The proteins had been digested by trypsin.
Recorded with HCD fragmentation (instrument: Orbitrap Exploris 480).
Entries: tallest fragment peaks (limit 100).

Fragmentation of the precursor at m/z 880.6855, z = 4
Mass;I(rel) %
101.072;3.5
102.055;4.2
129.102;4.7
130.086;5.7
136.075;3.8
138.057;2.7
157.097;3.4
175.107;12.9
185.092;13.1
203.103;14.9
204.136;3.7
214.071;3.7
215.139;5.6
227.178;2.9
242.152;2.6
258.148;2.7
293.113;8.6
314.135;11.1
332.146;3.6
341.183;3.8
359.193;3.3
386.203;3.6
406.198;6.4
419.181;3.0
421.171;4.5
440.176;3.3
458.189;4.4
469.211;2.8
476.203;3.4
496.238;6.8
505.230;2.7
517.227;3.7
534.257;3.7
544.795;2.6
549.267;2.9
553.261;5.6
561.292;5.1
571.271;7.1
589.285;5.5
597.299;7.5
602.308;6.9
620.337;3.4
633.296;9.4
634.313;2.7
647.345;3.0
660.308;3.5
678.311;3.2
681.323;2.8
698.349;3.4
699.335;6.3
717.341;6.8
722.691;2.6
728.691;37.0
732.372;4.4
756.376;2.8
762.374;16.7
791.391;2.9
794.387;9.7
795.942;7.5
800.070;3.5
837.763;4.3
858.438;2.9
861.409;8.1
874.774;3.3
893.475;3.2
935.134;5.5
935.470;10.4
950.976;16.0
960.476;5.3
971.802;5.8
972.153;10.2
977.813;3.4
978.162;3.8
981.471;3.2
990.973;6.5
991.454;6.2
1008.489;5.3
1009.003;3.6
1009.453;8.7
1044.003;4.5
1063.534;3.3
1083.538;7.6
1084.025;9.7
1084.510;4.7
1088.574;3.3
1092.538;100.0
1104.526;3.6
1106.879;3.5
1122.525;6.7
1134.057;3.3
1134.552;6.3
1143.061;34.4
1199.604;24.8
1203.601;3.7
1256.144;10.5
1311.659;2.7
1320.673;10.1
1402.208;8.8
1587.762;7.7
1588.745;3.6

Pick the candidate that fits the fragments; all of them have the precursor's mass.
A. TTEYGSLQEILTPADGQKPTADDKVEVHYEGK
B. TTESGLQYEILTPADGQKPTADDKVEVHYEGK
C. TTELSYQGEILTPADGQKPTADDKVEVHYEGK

Selected: B, TTESGLQYEILTPADGQKPTADDKVEVHYEGK. Ion matches (b and y): 31 for A, 38 for B and 31 for C.

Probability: 99%
Annotation: y20++ 1092.54 | y20+++ 728.69 | y21++ 1143.06 | y22++ 1199.60 | y21+++ 762.37 | y17++ 950.98 | b2+ 203.10 | b2-H2O+ 185.09 | a2+ 175.11 | b3-H2O+ 314.14 | y23++ 1256.14 | y25+++ iso1 935.47 | y24++ 1320.67 | y14++ 794.39 | y20-NH3++ 1084.03 | y5+ 633.30 | y25++ 1402.21 | b9+ 1009.45 | internal-YE 293.11 | y7+ 861.41 | y14+ 1587.76 | y20-H2O++ 1083.54 | internal-PADGQK 597.30 | b6-H2O+ 571.27 | y10++ 602.31 | y4+ 496.24 | b7+ 717.34 | b10+ 1122.53 | internal-YEI 406.20 | y21-NH3++ 1134.55 | b7-H2O+ 699.34 | b9-H2O+ 991.45 | y1-NH3+ 130.09 | internal-LT 215.14 | b6+ 589.29 | y25+++ 935.13 | y18++ 1008.49 | y8+ 960.48 | a6+ 561.29 | y1-H2O+ 129.10 | internal-QYE 421.17 | y19++ 1044.00 | y6+ 732.37 | b5-H2O+ 458.19 | y23+++ 837.76 | E immonium 102.06 | Y immonium 136.08 | internal-LQYE 534.26 | y2+ 204.14 | y10+ 1203.60 | b10-H2O+ 1104.53 | b3+ 332.15 | internal-SGLQ 386.20 | y22+++ 800.07 | Q immonium 101.07 | b5+ 476.20 | y26+++ 977.81 | y21-H2O++ 1134.06 | y9+ 1088.57 | y29+++ 1063.53 | b4+ 419.18 | y15++ 858.44 | internal-IL 227.18 | y17+++ 634.31 | y24-H2O++ 1311.66 | internal-SGL 258.15 | y9++ 544.80 | internal-LQ 242.15